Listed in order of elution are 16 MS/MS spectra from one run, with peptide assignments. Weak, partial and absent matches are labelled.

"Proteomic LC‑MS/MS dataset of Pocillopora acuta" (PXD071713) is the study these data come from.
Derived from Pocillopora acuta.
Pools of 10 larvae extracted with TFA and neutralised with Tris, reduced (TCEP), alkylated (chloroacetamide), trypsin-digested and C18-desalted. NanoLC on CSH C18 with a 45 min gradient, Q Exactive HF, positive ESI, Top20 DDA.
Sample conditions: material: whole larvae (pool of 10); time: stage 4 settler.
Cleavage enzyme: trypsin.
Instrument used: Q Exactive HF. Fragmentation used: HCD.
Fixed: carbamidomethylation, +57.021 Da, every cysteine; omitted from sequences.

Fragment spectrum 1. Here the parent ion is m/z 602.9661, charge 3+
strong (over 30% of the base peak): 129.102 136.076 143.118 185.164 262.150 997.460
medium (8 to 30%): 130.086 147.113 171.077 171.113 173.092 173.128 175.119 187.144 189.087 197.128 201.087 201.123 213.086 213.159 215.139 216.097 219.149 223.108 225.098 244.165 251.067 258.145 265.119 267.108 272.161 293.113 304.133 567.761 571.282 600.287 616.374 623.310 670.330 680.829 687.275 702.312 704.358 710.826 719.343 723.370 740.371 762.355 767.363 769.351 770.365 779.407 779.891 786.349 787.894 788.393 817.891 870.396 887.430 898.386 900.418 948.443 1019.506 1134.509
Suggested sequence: GITINTAHVEYQTDSR isolated at M+2
Assignment confidence: secure, 99%
Calculated mass: 1803.8751 Da
Peak identities:
m/z 175.119: y1 +R
m/z 262.150: y2 +S
m/z 769.351: y6
m/z 898.386: y7 +E
m/z 997.460: y8 +V
m/z 1134.509: y9 +H
m/z 567.761: y9++
m/z 710.826: y12++ +NTA
m/z 767.363: y13++ +I
m/z 817.891: y14++ +T
m/z 171.113: b2 +GI
m/z 272.161: b3 +T
m/z 702.312: y12-NH3++
m/z 1019.506: b10-NH3
m/z 143.118: a2
m/z 244.165: a3
m/z 136.076: immonium Y

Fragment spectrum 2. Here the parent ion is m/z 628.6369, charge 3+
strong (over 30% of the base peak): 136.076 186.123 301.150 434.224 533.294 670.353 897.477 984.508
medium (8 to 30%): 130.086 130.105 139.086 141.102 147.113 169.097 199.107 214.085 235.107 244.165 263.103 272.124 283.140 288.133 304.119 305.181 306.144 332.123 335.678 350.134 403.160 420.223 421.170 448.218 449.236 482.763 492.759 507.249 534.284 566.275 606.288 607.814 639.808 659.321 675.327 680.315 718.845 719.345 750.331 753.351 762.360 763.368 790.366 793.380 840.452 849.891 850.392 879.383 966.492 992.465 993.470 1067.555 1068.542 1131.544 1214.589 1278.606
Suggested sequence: GKDFSAFM(diox)AGGIHVEGTK
Assignment confidence: probable, 85%
Calculated mass: 1882.8883 Da
Peak identities:
m/z 147.113: y1 +K
m/z 305.181: y3 +GT
m/z 434.224: y4 +E
m/z 533.294: y5 +V
m/z 670.353: y6 +H
m/z 335.678: y6++
m/z 840.452: y8 +GI
m/z 897.477: y9 +G
m/z 449.236: y9++
m/z 1131.544: y11 +M(diox)A
m/z 566.275: y11++
m/z 1278.606: y12 +F
m/z 639.808: y12++
m/z 675.327: y13++ +A
m/z 718.845: y14++ +S
m/z 849.891: y16++ +DF
m/z 186.123: b2 +GK
m/z 301.150: b3 +D
m/z 448.218: b4 +F
m/z 606.288: b6 +SA
m/z 753.351: b7 +F
m/z 790.366: b15++
m/z 130.086: y1-NH3
m/z 169.097: b2-NH3
m/z 283.140: b3-H2O
m/z 420.223: a4
m/z 235.107: int. FS
m/z 263.103: int. DF
m/z 288.133: int. FSA-H2O
m/z 306.144: int. FSA
m/z 332.123: int. DFS-H2O
m/z 350.134: int. DFS
m/z 421.170: int. DFSA
m/z 719.345: y14++ 13C
m/z 850.392: y16++ 13C

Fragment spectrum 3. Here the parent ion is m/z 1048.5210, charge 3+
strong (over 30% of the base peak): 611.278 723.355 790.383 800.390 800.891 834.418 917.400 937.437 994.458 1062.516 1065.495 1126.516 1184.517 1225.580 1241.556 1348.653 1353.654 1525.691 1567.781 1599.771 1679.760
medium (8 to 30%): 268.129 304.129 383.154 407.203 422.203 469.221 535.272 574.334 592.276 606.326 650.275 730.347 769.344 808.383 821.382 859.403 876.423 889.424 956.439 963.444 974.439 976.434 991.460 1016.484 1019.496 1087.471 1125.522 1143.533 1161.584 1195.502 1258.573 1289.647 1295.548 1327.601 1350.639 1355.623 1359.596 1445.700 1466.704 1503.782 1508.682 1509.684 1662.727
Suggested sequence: KAQVFSTAADNQNTVTIQVYEGERPM(ox)TK isolated at M+1
Assignment confidence: probable, 85%
Calculated mass: 3141.5401 Da
Peak identities:
m/z 834.418: y7
m/z 963.444: y8 +E
m/z 1126.516: y9 +Y
m/z 1225.580: y10 +V
m/z 1353.654: y11 +Q
m/z 1466.704: y12 +I
m/z 1567.781: y13 +T
m/z 1062.516: y18++
m/z 574.334: b5
m/z 1019.496: b10
m/z 1161.584: y10-CH4SO
m/z 1289.647: y11-CH4SO
m/z 1503.782: y13-CH4SO
m/z 730.347: b14-NH3++

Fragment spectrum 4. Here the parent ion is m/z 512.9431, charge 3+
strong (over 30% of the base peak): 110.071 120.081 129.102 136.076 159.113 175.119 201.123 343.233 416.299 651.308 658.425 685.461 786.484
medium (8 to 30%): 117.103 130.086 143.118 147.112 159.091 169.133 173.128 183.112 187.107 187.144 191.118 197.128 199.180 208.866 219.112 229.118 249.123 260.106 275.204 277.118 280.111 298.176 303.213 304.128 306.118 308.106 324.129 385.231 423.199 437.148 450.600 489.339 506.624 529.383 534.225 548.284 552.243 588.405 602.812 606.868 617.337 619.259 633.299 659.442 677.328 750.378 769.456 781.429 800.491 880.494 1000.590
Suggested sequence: VCFETVDPVTIKK isolated at M+1
Assignment confidence: secure, 99%
Calculated mass: 1534.8065 Da
Peak identities:
m/z 147.112: y1 +K
m/z 275.204: y2 +K
m/z 489.339: y4 +TI
m/z 588.405: y5 +V
m/z 685.461: y6 +P
m/z 343.233: y6++
m/z 800.491: y7 +D
m/z 1000.590: y9 +TV
m/z 260.106: b2 +VC
m/z 129.102: y1-H2O
m/z 130.086: y1-NH3
m/z 619.259: b5-H2O
m/z 298.176: int. PVT
m/z 437.148: int. CFE
m/z 120.081: immonium F

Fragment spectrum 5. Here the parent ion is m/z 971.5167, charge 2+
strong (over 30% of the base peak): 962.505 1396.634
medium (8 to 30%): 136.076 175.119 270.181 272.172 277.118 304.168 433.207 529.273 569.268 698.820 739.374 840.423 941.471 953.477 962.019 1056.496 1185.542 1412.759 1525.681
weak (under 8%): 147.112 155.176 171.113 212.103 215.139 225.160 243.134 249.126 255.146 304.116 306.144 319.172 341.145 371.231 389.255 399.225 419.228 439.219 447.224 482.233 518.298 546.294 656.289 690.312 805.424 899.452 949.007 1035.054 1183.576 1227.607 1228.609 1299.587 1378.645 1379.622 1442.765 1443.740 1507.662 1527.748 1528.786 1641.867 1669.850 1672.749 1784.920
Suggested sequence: RKEDNYLTYPYLIPR isolated at M+1
Assignment confidence: favoured, 75%
Peak identities:
m/z 175.119: y1 +R
m/z 272.172: y2 +P
m/z 1412.759: y11
m/z 1784.920: y14 +KED
m/z 529.273: b4
m/z 1183.576: b9
m/z 1669.850: b13
m/z 255.146: y2-NH3
m/z 1641.867: a13
m/z 962.019: precursor-H2O++
m/z 962.505: precursor-NH3++
m/z 136.076: immonium Y

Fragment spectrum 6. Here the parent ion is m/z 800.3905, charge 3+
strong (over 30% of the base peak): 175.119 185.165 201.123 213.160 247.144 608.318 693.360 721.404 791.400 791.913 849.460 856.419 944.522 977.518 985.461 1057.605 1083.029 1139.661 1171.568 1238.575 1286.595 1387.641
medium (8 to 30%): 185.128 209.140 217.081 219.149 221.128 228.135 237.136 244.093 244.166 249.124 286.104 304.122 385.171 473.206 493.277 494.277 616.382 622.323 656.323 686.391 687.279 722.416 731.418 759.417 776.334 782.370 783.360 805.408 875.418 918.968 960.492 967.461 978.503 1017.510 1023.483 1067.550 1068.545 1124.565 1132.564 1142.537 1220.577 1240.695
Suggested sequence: IGGEDTNITFEDQQQINTFAR isolated at M+2
Assignment confidence: probable, 85%
Calculated mass: 2396.1244 Da
Peak identities:
m/z 175.119: y1 +R
m/z 494.277: y4 +TFA
m/z 608.318: y5 +N
m/z 721.404: y6 +I
m/z 849.460: y7 +Q
m/z 977.518: y8 +Q
m/z 1142.537: y20++
m/z 228.135: b3 +IGG
m/z 960.492: y8-NH3
m/z 782.370: b8-H2O
m/z 783.360: b8-NH3

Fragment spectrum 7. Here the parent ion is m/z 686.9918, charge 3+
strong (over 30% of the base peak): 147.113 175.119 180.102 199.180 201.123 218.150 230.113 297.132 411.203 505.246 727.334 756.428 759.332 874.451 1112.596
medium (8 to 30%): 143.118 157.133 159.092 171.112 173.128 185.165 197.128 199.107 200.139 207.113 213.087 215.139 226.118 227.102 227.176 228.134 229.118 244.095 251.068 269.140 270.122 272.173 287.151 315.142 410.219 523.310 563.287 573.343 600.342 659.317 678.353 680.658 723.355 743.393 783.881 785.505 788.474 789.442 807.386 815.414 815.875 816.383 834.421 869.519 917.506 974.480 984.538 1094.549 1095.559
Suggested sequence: QWILPETDHMMALEESK isolated at M+1
Assignment confidence: favoured, 65%
Peak identities:
m/z 147.113: y1 +K
m/z 807.386: y7
m/z 759.332: y13++
m/z 815.875: y14++ +L
m/z 315.142: b2 +QW
m/z 727.334: b12++
m/z 783.881: b13++ +L
m/z 659.317: y6-NH3
m/z 297.132: b2-H2O
m/z 410.219: b3-H2O
m/z 411.203: b3-NH3
m/z 287.151: a2
m/z 680.658: precursor-H2O+++
m/z 159.092: immonium W
m/z 816.383: y14++ 13C

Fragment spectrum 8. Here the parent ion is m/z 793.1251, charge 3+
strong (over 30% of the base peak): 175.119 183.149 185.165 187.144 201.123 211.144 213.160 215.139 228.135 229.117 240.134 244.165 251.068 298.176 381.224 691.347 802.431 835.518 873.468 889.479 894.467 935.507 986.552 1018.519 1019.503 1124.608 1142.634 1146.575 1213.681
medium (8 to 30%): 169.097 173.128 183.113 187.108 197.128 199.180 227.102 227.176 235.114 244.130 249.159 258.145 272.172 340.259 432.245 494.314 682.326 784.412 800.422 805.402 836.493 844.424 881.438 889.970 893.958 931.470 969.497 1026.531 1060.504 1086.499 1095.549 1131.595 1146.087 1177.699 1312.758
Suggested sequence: ITTIQNELANVTQIEVIIPHK isolated at M+3
Assignment confidence: favoured, 80%
Peak identities:
m/z 381.224: y3 +PHK
m/z 494.314: y4 +I
m/z 835.518: y7 +EVI
m/z 1177.699: y10 +TQI
m/z 215.139: b2 +IT
m/z 800.422: b7
m/z 197.128: b2-H2O
m/z 298.176: b3-H2O
m/z 187.144: a2

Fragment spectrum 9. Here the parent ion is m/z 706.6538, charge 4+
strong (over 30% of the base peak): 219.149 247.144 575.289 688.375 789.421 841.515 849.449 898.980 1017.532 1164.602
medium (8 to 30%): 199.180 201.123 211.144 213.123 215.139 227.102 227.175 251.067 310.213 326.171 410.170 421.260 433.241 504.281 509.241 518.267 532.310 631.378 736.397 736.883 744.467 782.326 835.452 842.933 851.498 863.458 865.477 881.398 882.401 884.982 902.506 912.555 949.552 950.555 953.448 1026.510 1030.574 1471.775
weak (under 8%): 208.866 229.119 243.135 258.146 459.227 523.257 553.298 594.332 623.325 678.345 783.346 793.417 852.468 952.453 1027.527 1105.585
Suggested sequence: ILVAEHEAYKGFLPEVLAPLVVGTQK isolated at M+2
Assignment confidence: probable, 90%
Calculated mass: 2820.5790 Da
Peak identities:
m/z 433.241: y4
m/z 532.310: y5 +V
m/z 631.378: y6 +V
m/z 744.467: y7 +L
m/z 841.515: y8 +P
m/z 421.260: y8++
m/z 912.555: y9 +A
m/z 227.175: b2 +IL
m/z 863.458: b8
m/z 1026.510: b9 +Y
m/z 1471.775: b13
m/z 736.397: b13++
m/z 849.449: b15++ +PE
m/z 898.980: b16++ +V
m/z 258.146: y2-NH3
m/z 1030.574: b19-H2O++
m/z 199.180: a2
m/z 310.213: int. PLV
m/z 326.171: int. PEV

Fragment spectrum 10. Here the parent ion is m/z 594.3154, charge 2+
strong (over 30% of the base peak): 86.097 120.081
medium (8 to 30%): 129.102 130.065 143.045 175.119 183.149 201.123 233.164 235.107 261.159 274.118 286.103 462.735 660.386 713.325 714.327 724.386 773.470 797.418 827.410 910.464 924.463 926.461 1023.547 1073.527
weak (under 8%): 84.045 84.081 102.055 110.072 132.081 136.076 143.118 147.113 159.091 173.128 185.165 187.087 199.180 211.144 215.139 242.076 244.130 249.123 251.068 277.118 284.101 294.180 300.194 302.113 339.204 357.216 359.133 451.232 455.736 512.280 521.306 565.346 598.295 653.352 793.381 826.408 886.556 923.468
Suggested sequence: IFEFENLFK isolated at M+1
Assignment confidence: probable, 90%
Calculated mass: 1185.6070 Da
Peak identities:
m/z 147.113: y1 +K
m/z 294.180: y2 +F
m/z 521.306: y4 +NL
m/z 797.418: y6 +FE
m/z 926.461: y7 +E
m/z 1073.527: y8 +F
m/z 261.159: b2 +IF
m/z 129.102: y1-H2O
m/z 233.164: a2
m/z 84.045: immonium E-H2O
m/z 84.081: immonium K-NH3
m/z 86.097: immonium L/I
m/z 102.055: immonium E
m/z 120.081: immonium F

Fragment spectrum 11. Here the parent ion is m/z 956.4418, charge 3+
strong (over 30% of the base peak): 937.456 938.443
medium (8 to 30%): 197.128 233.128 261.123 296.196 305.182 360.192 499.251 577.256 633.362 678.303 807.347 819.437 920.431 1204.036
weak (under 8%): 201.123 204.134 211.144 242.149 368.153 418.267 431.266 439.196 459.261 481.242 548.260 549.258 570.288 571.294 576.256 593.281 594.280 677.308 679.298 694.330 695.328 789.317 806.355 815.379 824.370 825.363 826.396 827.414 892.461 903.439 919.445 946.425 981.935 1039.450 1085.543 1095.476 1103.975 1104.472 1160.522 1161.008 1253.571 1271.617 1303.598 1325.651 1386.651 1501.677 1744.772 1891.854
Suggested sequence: YPVVSIEDAFDQDDWEHWSQLTGK isolated at M+2
Assignment confidence: secure, 99%
Calculated mass: 2864.2930 Da
Peak identities:
m/z 204.134: y2 +GK
m/z 305.182: y3 +T
m/z 418.267: y4 +L
m/z 633.362: y6 +SQ
m/z 819.437: y7 +W
m/z 1085.543: y9 +EH
m/z 1271.617: y10 +W
m/z 1386.651: y11 +D
m/z 1501.677: y12 +D
m/z 815.379: y13++ +Q
m/z 1744.772: y14 +D
m/z 1891.854: y15 +F
m/z 946.425: y15++
m/z 981.935: y16++ +A
m/z 1039.450: y17++ +D
m/z 1103.975: y18++ +E
m/z 1160.522: y19++ +I
m/z 1204.036: y20++ +S
m/z 1253.571: y21++ +V
m/z 261.123: b2 +YP
m/z 360.192: b3 +V
m/z 459.261: b4 +V
m/z 903.439: b8
m/z 201.123: y4-NH3++
m/z 806.355: y13-H2O++
m/z 1095.476: y18-NH3++
m/z 233.128: a2
m/z 431.266: a4
m/z 296.196: int. PVV
m/z 1104.472: y18++ 13C

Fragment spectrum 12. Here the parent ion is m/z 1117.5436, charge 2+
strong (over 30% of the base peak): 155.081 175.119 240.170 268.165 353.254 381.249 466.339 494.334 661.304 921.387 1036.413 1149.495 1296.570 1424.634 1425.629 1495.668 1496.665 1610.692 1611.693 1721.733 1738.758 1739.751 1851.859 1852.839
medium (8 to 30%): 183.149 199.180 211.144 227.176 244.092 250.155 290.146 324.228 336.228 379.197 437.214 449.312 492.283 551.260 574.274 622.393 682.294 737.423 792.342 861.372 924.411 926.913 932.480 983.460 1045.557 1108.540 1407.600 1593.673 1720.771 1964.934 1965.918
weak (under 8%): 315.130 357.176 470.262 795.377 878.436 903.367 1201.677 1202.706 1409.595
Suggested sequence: GPILLQDAQFLDEMSHFDR isolated at M+2
Assignment confidence: secure, 98%
Calculated mass: 2231.0681 Da
Peak identities:
m/z 175.119: y1 +R
m/z 290.146: y2 +D
m/z 437.214: y3 +F
m/z 574.274: y4 +H
m/z 661.304: y5 +S
m/z 792.342: y6 +M
m/z 921.387: y7 +E
m/z 1036.413: y8 +D
m/z 1149.495: y9 +L
m/z 1296.570: y10 +F
m/z 1424.634: y11 +Q
m/z 1495.668: y12 +A
m/z 1610.692: y13 +D
m/z 1738.758: y14 +Q
m/z 155.081: b2 +GP
m/z 268.165: b3 +I
m/z 381.249: b4 +L
m/z 494.334: b5 +L
m/z 622.393: b6 +Q
m/z 737.423: b7 +D
m/z 1407.600: y11-NH3
m/z 1593.673: y13-NH3
m/z 1721.733: y14-NH3
m/z 861.372: y14-NH3++
m/z 250.155: b3-H2O
m/z 240.170: a3
m/z 353.254: a4
m/z 466.339: a5
m/z 183.149: int. PI-CO
m/z 199.180: int. IL-CO
m/z 211.144: int. PI
m/z 227.176: int. IL
m/z 244.092: int. QD
m/z 315.130: int. QDA
m/z 324.228: int. PIL
m/z 357.176: int. LQD
m/z 470.262: int. LLQD
m/z 1425.629: y11 13C
m/z 1496.665: y12 13C
m/z 1611.693: y13 13C
m/z 1739.751: y14 13C

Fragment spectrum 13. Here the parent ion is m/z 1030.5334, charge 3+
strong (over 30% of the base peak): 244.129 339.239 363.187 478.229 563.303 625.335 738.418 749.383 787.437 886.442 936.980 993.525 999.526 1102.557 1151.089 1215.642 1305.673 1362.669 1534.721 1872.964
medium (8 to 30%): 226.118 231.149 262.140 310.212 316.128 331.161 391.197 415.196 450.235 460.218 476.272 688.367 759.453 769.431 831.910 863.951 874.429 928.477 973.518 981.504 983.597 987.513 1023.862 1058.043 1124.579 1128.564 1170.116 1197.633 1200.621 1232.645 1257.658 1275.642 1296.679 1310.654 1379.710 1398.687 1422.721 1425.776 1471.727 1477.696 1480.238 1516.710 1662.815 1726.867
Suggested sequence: KDSFPLVWELPLKGDSFELHWSITDK isolated at M+2
Assignment confidence: secure, 99%
Calculated mass: 3086.5753 Da
Peak identities:
m/z 262.140: y2 +DK
m/z 363.187: y3 +T
m/z 476.272: y4 +I
m/z 563.303: y5 +S
m/z 749.383: y6 +W
m/z 886.442: y7 +H
m/z 999.526: y8 +L
m/z 1128.564: y9 +E
m/z 1275.642: y10 +F
m/z 1362.669: y11 +S
m/z 1477.696: y12 +D
m/z 1534.721: y13 +G
m/z 1662.815: y14 +K
m/z 831.910: y14++
m/z 1872.964: y16 +PL
m/z 936.980: y16++
m/z 993.525: y17++ +L
m/z 1058.043: y18++ +E
m/z 1151.089: y19++ +W
m/z 1200.621: y20++ +V
m/z 1305.673: y22++ +PL
m/z 1480.238: y25++ +DSF
m/z 244.129: b2 +KD
m/z 331.161: b3 +S
m/z 478.229: b4 +F
m/z 688.367: b6 +PL
m/z 787.437: b7 +V
m/z 973.518: b8 +W
m/z 1102.557: b9 +E
m/z 1215.642: b10 +L
m/z 1425.776: b12 +PL
m/z 1170.116: b20++
m/z 1516.710: y13-H2O
m/z 1296.679: y22-H2O++
m/z 1471.727: y25-NH3++
m/z 226.118: b2-H2O
m/z 460.218: b4-H2O
m/z 769.431: b7-H2O
m/z 1197.633: b10-H2O
m/z 450.235: a4
m/z 1023.862: precursor-H2O+++
m/z 310.212: int. PLV
m/z 316.128: int. WE
m/z 339.239: int. PLK
m/z 415.196: int. VWE
m/z 625.335: int. PLVWE
m/z 738.418: int. PLVWEL

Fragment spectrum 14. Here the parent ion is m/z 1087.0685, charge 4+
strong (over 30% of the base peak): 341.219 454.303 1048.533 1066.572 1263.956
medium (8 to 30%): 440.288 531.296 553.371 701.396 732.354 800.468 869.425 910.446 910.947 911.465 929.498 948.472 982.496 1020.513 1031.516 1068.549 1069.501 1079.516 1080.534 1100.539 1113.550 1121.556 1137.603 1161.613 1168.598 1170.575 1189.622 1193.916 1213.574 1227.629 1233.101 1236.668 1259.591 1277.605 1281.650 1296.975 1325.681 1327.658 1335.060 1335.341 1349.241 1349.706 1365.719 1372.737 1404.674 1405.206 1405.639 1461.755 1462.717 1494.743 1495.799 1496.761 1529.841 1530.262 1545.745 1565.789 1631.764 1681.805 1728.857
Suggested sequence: NILLVPIAFTSDHIETLHELDIEYAEEVAHEVGIENIR isolated at M+3
Assignment confidence: probable, 90%
Calculated mass: 4341.2169 Da
Peak identities:
m/z 531.296: y4
m/z 701.396: y6 +GI
m/z 800.468: y7 +V
m/z 929.498: y8 +E
m/z 1066.572: y9 +H
m/z 1137.603: y10 +A
m/z 1236.668: y11 +V
m/z 1365.719: y12 +E
m/z 1494.743: y13 +E
m/z 1565.789: y14 +A
m/z 1728.857: y15 +Y
m/z 1233.101: y21++
m/z 1404.674: y24++ +ETL
m/z 1193.916: y31+++
m/z 1263.956: y33+++ +PI
m/z 1296.975: y34+++ +V
m/z 341.219: b3 +NIL
m/z 454.303: b4 +L
m/z 553.371: b5 +V

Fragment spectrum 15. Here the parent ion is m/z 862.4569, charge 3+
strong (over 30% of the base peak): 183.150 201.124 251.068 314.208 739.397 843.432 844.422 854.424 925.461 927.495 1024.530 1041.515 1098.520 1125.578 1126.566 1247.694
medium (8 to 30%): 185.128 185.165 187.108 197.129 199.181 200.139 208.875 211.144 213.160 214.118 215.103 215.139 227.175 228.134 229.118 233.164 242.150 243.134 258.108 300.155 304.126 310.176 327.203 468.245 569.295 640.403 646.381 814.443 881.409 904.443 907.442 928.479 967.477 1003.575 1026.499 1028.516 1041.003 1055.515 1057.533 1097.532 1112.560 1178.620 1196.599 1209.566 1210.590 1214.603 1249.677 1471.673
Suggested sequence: SILVNIFGGIVNCATVADGITSAYK isolated at M+2
Assignment confidence: favoured, 70%
Alternative assignments: SILVNIFGGIVN(deam)CATVADGITSAYK isolated at M+1 - outside chance, 30%
Peak identities (first sequence):
m/z 310.176: y2 +YK
m/z 468.245: y4 +SA
m/z 569.295: y5 +T
m/z 739.397: y7 +GI
m/z 854.424: y8 +D
m/z 925.461: y9 +A
m/z 1024.530: y10 +V
m/z 1125.578: y11 +T
m/z 201.124: b2 +SI
m/z 314.208: b3 +L
m/z 640.403: b6 +VNI
m/z 1126.566: y22-H2O++
m/z 228.134: int. GGI
m/z 327.203: int. LVN

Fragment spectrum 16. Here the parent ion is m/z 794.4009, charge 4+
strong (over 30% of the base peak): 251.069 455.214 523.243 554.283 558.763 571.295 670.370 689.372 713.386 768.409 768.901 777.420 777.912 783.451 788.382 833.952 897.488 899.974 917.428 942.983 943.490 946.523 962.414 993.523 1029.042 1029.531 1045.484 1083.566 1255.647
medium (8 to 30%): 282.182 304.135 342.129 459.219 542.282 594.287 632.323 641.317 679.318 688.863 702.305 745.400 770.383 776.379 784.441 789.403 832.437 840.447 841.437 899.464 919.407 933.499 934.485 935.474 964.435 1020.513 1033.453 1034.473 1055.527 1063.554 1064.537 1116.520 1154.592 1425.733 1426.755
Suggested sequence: PVDEISFEQAATSMIQGLTAHYLVHTTGR isolated at M+2
Assignment confidence: uncertain, 40%
Alternative assignments: VPDEISFEQAATSMIQGLTAHYLVHTTGR isolated at M+2 - outside chance, 35%
Peak identities (first sequence):
m/z 571.295: y5
m/z 670.370: y6 +V
m/z 783.451: y7 +L
m/z 946.523: y8 +Y
m/z 1083.566: y9 +H
m/z 542.282: y9++
m/z 1154.592: y10 +A
m/z 1255.647: y11 +T
m/z 1425.733: y13 +GL
m/z 713.386: y13++
m/z 777.420: y14++ +Q
m/z 833.952: y15++ +I
m/z 899.464: y16++ +M
m/z 942.983: y17++ +S
m/z 993.523: y18++ +T
m/z 1029.042: y19++ +A
m/z 1064.537: y20++ +A
m/z 554.283: b5
m/z 641.317: b6 +S
m/z 788.382: b7 +F
m/z 917.428: b8 +E
m/z 1045.484: b9 +Q
m/z 1116.520: b10 +A
m/z 768.409: y14-H2O++
m/z 768.901: y14-NH3++
m/z 934.485: y17-NH3++
m/z 1020.513: y19-NH3++
m/z 1055.527: y20-H2O++
m/z 770.383: b7-H2O
m/z 789.403: precursor-H2O++++
m/z 943.490: y17++ 13C